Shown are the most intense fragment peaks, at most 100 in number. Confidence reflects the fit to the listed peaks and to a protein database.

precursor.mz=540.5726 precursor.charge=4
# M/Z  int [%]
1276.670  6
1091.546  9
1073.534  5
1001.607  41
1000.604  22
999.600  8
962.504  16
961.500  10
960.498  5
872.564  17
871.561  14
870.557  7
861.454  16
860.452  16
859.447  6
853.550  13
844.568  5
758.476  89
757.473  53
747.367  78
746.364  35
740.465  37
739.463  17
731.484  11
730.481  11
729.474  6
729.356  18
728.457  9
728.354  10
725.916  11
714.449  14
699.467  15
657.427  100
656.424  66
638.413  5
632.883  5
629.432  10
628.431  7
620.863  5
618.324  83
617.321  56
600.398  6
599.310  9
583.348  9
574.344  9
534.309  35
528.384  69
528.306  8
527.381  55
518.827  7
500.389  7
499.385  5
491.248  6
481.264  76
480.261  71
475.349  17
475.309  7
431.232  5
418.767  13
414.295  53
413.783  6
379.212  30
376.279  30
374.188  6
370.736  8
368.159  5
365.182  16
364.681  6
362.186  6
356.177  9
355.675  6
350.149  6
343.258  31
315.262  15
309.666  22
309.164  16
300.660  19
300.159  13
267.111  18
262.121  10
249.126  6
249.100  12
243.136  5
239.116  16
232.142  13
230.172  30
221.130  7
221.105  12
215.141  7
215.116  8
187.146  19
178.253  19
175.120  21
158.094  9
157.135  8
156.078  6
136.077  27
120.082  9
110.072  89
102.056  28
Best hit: (tmt)-VTGLVHISEVADAYVK(tmt) 90%
Mods: a TMT 6/10/11-plex tag on the N-terminus and a TMT 6/10/11-plex tag on K16
Error: +9.7 ppm
Share of listed intensity explained: 15%
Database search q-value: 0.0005
Neutral mass: 2158.261 Da
Residues the ladder does not order: V1-L4, A11-D12
Peak assignments:
102.056  immonium E
110.072  immonium H
136.077  immonium Y
230.172  cleaved tag
376.279  y1
418.767  b6^2+
475.309  b7^2+
475.349  y2
518.827  b8^2+
574.344  b9-H2O^2+
583.348  b9^2+
600.398  b4
632.883  b10^2+
638.413  y3
699.467  b5
725.916  b12^2+
Likely co-fragmented peptide: (tmt)-IALETIEHTFGR (3+), giving y1 175.120, y2 232.142, y3 379.212, b2 414.295, y4 480.261, b3 527.381, y5 617.321, b4 656.424, y6 746.364, b5 757.473, y7 859.447, b6 870.557, y8 960.498, b7 999.600

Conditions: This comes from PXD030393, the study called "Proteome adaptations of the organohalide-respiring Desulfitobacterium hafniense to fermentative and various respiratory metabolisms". Sample species: Desulfitobacterium hafniense DCB-2. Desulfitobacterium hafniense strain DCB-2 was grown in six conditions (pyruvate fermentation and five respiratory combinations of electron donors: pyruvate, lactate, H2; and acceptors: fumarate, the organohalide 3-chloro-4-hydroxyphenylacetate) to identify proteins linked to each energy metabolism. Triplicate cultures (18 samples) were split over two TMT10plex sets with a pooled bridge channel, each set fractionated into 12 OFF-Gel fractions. Recorded for this sample: strain: DCB-2; material: cells; extract: OFF-Gel peptide fraction; fraction: 05. Digestion enzyme: trypsin. Instrument: Orbitrap Fusion Lumos (fragmentation by HCD).